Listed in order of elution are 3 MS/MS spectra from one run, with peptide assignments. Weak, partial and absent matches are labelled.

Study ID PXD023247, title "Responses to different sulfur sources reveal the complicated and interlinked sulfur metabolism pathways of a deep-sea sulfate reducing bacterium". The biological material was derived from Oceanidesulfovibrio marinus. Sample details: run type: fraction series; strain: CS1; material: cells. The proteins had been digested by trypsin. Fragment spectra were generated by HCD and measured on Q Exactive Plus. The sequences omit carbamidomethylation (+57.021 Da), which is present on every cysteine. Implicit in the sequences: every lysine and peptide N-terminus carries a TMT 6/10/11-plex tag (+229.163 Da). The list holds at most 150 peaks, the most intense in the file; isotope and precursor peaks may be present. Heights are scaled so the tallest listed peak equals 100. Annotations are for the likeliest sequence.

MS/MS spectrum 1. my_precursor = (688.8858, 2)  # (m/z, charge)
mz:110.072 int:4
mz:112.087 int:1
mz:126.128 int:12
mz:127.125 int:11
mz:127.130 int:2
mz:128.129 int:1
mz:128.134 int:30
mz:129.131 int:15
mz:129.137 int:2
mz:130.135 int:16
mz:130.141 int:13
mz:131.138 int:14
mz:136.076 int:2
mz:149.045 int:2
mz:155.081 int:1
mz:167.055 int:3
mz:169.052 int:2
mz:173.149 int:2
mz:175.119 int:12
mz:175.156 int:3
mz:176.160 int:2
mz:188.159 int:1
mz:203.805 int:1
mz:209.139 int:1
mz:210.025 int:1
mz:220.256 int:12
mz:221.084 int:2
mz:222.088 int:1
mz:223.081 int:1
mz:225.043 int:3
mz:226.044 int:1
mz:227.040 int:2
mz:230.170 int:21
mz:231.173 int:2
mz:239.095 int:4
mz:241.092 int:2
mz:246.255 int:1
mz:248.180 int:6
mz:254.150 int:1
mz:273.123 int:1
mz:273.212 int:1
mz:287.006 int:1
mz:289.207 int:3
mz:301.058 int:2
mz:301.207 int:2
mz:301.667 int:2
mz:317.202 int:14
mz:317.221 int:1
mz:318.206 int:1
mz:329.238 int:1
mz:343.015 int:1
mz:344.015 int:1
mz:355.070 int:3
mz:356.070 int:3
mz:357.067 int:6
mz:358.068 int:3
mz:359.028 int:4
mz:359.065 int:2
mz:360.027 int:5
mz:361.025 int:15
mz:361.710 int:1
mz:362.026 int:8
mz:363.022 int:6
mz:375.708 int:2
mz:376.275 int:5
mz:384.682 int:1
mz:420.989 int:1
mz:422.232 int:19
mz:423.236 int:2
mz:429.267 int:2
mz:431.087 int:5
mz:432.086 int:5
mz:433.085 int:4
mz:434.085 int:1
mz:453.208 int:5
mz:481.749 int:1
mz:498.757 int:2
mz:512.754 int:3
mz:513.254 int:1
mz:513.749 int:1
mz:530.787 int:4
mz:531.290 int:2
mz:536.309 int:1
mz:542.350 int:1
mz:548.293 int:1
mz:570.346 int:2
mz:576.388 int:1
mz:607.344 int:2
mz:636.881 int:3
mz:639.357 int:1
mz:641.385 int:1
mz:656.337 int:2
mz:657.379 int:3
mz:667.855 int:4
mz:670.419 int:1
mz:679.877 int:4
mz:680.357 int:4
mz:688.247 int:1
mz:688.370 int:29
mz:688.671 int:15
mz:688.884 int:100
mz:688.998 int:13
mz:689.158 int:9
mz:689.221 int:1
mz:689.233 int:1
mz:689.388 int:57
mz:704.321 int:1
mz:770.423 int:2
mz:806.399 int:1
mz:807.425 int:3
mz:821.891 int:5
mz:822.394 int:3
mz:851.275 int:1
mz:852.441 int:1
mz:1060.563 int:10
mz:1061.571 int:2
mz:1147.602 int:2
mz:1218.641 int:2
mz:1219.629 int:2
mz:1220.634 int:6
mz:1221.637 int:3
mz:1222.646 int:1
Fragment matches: y1+ +K at 376.275 | y2+ +C at 536.309 | y3+ +A at 607.344 | y5+ +AE at 807.425 | y8+ +PGV at 1060.563 | y8++ at 530.787 | b1+ +S at 317.202 | b4+ +PGV at 570.346 | b5+ +A at 641.385 | b6+ +E at 770.423 | a1+ at 289.207 | a4+ at 542.350 | parent-H2O++ at 679.877 | parent++ at 688.884 | intact tag at 230.170 | reporter ion at 126.128 | reporter ion at 127.125 | reporter ion at 127.130 | reporter ion at 128.129 | reporter ion at 128.134 | reporter ion at 129.131 | reporter ion at 129.137 | reporter ion at 130.135 | reporter ion at 130.141 | reporter ion at 131.138 | intact tag isotope at 231.173 | b1+ isotope at 318.206 | y8++ isotope at 531.290 | y8+ isotope at 1061.571
Peptide candidates:
1. SPGVAEACK 99%
Chemical formula: C53[13C]8H103N13[15N]2O18S | Calculated monoisotopic mass: 1375.7535 Da | Error: +2.6 ppm | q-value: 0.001 | Protein match: Malate dehydrogenase (DQK91_21620, A0A6P1ZBZ7) | Position in protein: 40-48 | Order not fixed by the main ion series: P2-V4

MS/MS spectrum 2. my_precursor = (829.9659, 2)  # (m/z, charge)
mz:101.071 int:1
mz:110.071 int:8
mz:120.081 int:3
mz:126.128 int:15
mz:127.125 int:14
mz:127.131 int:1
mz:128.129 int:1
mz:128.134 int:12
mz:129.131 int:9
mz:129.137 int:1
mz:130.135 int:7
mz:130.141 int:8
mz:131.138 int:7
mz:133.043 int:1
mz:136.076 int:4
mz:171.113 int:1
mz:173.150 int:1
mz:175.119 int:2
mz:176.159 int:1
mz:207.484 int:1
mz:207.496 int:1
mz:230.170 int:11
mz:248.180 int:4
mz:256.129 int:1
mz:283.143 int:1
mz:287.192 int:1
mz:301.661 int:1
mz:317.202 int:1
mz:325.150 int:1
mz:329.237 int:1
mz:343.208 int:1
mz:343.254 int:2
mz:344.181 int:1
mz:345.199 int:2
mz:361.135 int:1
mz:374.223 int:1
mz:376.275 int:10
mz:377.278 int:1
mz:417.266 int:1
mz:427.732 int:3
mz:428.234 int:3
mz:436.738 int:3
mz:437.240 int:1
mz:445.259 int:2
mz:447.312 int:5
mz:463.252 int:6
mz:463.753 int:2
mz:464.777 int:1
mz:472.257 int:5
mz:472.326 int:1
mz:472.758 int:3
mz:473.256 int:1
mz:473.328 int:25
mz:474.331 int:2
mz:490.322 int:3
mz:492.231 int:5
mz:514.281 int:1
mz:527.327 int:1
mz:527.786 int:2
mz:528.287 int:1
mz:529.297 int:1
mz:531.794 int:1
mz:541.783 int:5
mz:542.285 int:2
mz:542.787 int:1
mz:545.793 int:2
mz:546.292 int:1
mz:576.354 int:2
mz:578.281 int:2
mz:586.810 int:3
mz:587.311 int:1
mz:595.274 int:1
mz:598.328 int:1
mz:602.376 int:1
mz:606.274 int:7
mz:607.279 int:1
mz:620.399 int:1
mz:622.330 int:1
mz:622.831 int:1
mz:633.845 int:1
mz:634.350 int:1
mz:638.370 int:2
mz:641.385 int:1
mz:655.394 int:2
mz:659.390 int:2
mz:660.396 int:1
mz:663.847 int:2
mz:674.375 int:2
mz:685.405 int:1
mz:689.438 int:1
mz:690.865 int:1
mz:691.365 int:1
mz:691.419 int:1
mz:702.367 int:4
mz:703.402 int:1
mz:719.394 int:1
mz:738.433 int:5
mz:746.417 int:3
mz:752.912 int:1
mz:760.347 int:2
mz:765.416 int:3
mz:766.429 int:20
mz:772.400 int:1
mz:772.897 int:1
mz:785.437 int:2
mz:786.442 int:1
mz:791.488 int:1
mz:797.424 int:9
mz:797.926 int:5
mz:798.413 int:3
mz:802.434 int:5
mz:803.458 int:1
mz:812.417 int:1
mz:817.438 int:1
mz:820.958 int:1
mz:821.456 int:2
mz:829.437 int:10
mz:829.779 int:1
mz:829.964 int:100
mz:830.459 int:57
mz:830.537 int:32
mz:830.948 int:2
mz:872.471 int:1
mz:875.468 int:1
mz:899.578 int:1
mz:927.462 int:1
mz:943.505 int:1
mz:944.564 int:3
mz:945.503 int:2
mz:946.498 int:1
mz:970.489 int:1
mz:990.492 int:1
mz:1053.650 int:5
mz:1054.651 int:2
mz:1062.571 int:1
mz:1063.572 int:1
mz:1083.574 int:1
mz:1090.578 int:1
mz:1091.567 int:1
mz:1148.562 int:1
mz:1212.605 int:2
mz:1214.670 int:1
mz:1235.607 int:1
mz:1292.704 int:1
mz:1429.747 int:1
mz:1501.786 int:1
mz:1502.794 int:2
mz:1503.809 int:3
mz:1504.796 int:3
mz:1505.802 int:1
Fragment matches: y1+ +K at 376.275 | y2+ +A at 447.312 | y3+ +E at 576.354 | y4+ +L at 689.438 | y6+ +PL at 899.578 | y8+ +PG at 1053.650 | y8++ at 527.327 | b1+ +G at 287.192 | b2+ +S at 374.223 | b3+ +A at 445.259 | a3+ at 417.266 | parent-NH3++ at 820.958 | imm. C(cam) at 133.043 | intact tag at 230.170 | reporter ion at 126.128 | reporter ion at 127.125 | reporter ion at 127.131 | reporter ion at 128.129 | reporter ion at 128.134 | reporter ion at 129.131 | reporter ion at 129.137 | reporter ion at 130.135 | reporter ion at 130.141 | reporter ion at 131.138 | y1+ isotope at 377.278 | parent-NH3++ isotope at 821.456 | y8+ isotope at 1054.651
Peptide candidates:
1. GSACPGPLLEAK selected as M+1 75%

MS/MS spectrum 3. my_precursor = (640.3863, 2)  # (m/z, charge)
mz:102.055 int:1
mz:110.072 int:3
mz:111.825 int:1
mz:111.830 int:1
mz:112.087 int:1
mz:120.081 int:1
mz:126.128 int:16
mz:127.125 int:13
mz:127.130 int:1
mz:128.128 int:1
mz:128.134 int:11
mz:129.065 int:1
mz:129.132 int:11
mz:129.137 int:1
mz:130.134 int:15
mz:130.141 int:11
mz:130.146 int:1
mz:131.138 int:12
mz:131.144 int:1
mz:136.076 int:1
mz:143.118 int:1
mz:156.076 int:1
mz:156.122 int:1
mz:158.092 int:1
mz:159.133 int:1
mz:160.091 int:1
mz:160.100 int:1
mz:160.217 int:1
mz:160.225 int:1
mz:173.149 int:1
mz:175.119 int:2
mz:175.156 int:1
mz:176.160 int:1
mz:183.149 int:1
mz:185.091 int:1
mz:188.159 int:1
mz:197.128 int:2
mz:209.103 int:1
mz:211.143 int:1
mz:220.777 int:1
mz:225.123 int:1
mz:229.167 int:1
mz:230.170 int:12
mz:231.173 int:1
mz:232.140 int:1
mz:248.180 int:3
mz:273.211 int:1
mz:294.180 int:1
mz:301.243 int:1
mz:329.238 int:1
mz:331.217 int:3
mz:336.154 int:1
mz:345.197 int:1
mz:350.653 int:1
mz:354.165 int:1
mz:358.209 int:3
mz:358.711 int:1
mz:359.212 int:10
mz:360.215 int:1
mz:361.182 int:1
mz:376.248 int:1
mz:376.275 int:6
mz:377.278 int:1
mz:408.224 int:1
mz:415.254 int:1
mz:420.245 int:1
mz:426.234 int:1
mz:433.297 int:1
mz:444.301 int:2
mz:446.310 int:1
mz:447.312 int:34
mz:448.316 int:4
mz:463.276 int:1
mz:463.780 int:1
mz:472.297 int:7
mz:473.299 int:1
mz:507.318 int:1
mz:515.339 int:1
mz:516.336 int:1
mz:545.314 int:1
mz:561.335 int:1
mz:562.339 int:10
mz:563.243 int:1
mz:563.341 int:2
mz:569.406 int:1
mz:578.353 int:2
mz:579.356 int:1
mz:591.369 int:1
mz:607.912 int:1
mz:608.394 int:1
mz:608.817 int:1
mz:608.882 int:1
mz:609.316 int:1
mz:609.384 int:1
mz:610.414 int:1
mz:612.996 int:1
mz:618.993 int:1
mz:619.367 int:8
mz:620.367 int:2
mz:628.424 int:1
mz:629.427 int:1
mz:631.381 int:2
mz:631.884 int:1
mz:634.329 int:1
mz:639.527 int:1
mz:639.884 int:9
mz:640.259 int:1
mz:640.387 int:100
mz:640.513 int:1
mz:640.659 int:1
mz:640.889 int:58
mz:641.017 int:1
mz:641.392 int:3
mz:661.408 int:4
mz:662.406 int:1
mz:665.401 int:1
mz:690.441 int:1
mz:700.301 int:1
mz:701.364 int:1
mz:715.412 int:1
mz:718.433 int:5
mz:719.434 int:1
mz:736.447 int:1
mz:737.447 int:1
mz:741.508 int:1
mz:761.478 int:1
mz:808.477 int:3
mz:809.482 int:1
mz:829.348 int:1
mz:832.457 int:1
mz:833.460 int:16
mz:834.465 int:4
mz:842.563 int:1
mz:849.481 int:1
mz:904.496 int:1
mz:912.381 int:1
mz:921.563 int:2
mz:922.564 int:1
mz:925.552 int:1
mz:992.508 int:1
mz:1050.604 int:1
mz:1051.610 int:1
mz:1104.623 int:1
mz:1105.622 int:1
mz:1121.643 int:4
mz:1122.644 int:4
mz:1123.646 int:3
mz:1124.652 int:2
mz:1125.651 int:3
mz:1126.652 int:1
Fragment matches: y1+ +K at 376.275 | y2+ +A at 447.312 | y3+ +N(deam) at 562.339 | y4+ +V at 661.408 | y5+ +F at 808.477 | y6+ +L at 921.563 | b1+ +E at 359.212 | b2+ +L at 472.297 | b3+ +F at 619.367 | b4+ +V at 718.433 | b5+ +N(deam) at 833.460 | b6+ +A at 904.496 | y3-NH3+ at 545.314 | a1+ at 331.217 | a2+ at 444.301 | a3+ at 591.369 | a4+ at 690.441 | parent-H2O++ at 631.381 | parent++ at 640.387 | imm. E at 102.055 | imm. F at 120.081 | intact tag at 230.170 | reporter ion at 126.128 | reporter ion at 127.125 | reporter ion at 127.130 | reporter ion at 128.128 | reporter ion at 128.134 | reporter ion at 129.132 | reporter ion at 129.137 | reporter ion at 130.134 | reporter ion at 130.141 | reporter ion at 130.146 | reporter ion at 131.138 | reporter ion at 131.144 | intact tag isotope at 231.173 | b1+ isotope at 360.215 | y1+ isotope at 377.278 | y2+ isotope at 448.316 | b2+ isotope at 473.299 | y3+ isotope at 563.341 | b3+ isotope at 620.367 | parent-H2O++ isotope at 631.884 | parent++ isotope at 640.889 | parent++ 2nd isotope at 641.392 | y4+ isotope at 662.406 | b4+ isotope at 719.434 | y5+ isotope at 809.482 | b5+ isotope at 834.465 | y6+ isotope at 922.564
Peptide candidates:
1. ELFVN(deam)AK 99%
Chemical formula: C54[13C]8H100N10[15N]2O16 | Calculated monoisotopic mass: 1278.7589 Da | Error: -0.7 ppm | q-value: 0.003 | Order not fixed by the main ion series: none